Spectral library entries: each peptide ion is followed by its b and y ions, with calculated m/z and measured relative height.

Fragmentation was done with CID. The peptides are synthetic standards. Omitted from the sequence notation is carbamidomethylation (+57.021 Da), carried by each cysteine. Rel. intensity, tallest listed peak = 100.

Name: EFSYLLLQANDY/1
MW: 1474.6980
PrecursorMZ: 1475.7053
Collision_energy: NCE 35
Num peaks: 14
482.188 2 y4
610.247 29 y5
640.298 6 b5
723.331 34 y6
753.382 39 b6
836.415 30 y7
866.466 72 b7
949.499 25 y8
994.524 74 b8
1065.562 98 b9
1112.562 9 y9
1179.604 31 b10
1199.594 20 y10
1294.631 100 b11

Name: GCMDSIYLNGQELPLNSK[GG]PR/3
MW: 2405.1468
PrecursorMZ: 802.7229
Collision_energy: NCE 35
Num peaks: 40
257.658 3 y3++
272.172 10 y2
301.174 2 y4++
349.100 5 b3
358.196 3 y5++
414.738 4 y6++
463.264 36 y7++
464.127 12 b4
514.310 11 y3
519.806 11 y8++
551.159 8 b5
584.328 6 y9++
601.342 11 y4
648.357 6 y10++
664.243 28 b6
676.868 20 y11++
715.385 19 y5
733.889 66 y12++
790.431 63 y13++
827.306 11 b7
828.469 9 y6
871.963 86 y14++
925.521 62 y7
928.505 42 y15++
940.390 13 b8
972.021 28 y16++
1029.534 81 y17++
1038.605 11 y8
1054.433 6 b9
1067.998 5 b18++
1095.055 100 y18++
1111.455 2 b10
1116.525 4 b19++
1167.648 4 y9
1175.070 2 y19++
1239.513 2 b11
1352.728 2 y11
1368.556 5 b12
1466.771 2 y12
1481.640 8 b13

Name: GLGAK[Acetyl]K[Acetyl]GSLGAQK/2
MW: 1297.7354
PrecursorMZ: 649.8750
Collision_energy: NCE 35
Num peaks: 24
228.134 3 b3
275.171 7 y2
299.171 14 b4
346.208 8 y3
403.230 39 y4
469.277 29 b5
500.793 33 y9++
516.314 16 y5
536.311 19 y10++
564.822 58 y11++
603.346 15 y6
621.364 17 y12++
639.382 36 b6
660.367 100 y7
696.404 6 b7
783.436 6 b8
830.473 76 y8
896.520 17 b9
953.541 7 b10
1000.579 25 y9
1024.579 11 b11
1071.616 3 y10
1128.637 9 y11
1152.637 18 b12

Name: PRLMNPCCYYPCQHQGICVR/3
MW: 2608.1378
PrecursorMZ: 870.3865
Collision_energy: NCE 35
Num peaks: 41
302.665 2 y5++
355.194 6 b6++
366.695 5 y6++
367.245 3 b3
434.218 22 y3
435.210 5 b7++
498.286 10 b4
499.253 10 y8++
515.225 6 b8++
547.302 6 y4
579.269 10 y9++
596.757 16 b9++
604.324 38 y5
612.329 35 b5
627.795 52 y10++
678.288 25 b10++
709.381 17 b6
726.815 6 b11++
732.382 49 y6
790.858 10 y12++
806.830 41 b12++
939.389 25 b14++
950.889 2 y14++
997.500 17 y8
999.416 21 y15++
1003.418 32 b15++
1029.443 8 b8
1031.929 11 b16++
1056.437 3 y16++
1088.471 24 b17++
1121.957 3 y17++
1157.530 14 y9
1168.486 11 b18++
1178.499 8 y18++
1192.506 30 b9
1218.020 14 b19++
1254.583 100 y10
1256.550 14 y19++
1355.569 56 b10
1417.646 8 y11
1740.711 5 b13

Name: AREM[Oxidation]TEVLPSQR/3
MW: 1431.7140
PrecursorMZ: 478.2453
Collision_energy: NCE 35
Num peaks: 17
228.146 3 b2
244.135 24 y4++
300.677 11 y5++
303.178 1 y2
350.211 3 y6++
367.661 8 b6++
390.210 5 y3
417.195 27 b7++
465.256 33 y8++
487.262 100 y4
504.223 1 b4
522.263 2 b9++
600.346 12 y5
699.415 7 y6
734.314 5 b6
833.382 15 b7
946.466 7 b8

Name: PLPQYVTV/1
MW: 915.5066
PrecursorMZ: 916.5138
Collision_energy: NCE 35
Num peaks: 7
436.255 5 b4
481.266 2 y4
599.319 22 b5
698.387 76 b6
706.377 100 y6
799.435 30 b7
819.461 2 y7

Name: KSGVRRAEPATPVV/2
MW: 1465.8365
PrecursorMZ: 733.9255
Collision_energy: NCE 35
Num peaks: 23
314.207 24 y3
378.235 2 b7++
415.255 8 y4
442.757 20 b8++
470.267 3 y9++
486.292 3 y5
491.283 4 b9++
526.802 12 b10++
528.325 10 b5
548.317 3 y10++
577.325 18 b11++
583.345 33 y6
597.851 3 y11++
626.362 20 y12++
669.878 33 y13++
675.386 46 b13++
684.426 100 b6
712.388 99 y7
755.464 28 b7
884.506 37 b8
939.526 10 y9
1052.596 2 b10
1095.627 1 y10

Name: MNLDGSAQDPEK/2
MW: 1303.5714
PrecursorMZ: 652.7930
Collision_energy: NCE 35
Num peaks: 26
246.091 32 b2
276.155 4 y2
344.169 3 y6++
359.175 29 b3
373.208 39 y3
387.685 2 y7++
416.196 1 y8++
473.709 4 y9++
474.202 100 b4
488.235 39 y4
530.251 12 y10++
531.223 9 b5
587.273 15 y11++
616.294 32 y5
618.255 10 b6
687.331 34 y6
689.292 5 b7
774.363 14 y7
817.351 11 b8
831.384 75 y8
932.378 29 b9
946.411 78 y9
1029.431 1 b10
1059.495 52 y10
1158.473 7 b11
1173.538 7 y11

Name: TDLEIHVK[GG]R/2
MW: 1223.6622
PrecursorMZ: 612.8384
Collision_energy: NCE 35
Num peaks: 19
175.119 1 y1
217.082 3 b2
327.196 6 y4++
330.166 8 b3
383.738 12 y5++
417.257 27 y2
448.259 10 y6++
459.209 25 b4
504.801 100 y7++
516.325 35 y3
562.315 7 y8++
572.293 12 b5
653.384 83 y4
709.352 15 b6
766.468 40 y5
808.420 15 b7
895.511 14 y6
1008.595 3 y7
1050.558 7 b8

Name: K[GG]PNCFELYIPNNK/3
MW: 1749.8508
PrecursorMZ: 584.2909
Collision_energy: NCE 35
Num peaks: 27
261.156 2 y2
293.171 3 y5++
340.198 2 b2
374.703 5 y6++
375.199 3 y3
381.174 2 b5++
431.245 12 y7++
445.695 9 b6++
454.241 4 b3
472.251 100 y4
495.766 2 y8++
502.237 36 b7++
569.301 13 y9++
614.271 2 b4
640.311 54 b9++
649.316 2 y10++
688.837 2 b10++
706.337 1 y11++
745.858 2 b11++
748.399 40 y6
761.340 10 b5
802.880 2 b12++
861.483 9 y7
890.383 8 b6
990.525 2 y8
1003.467 6 b7
1166.530 2 b8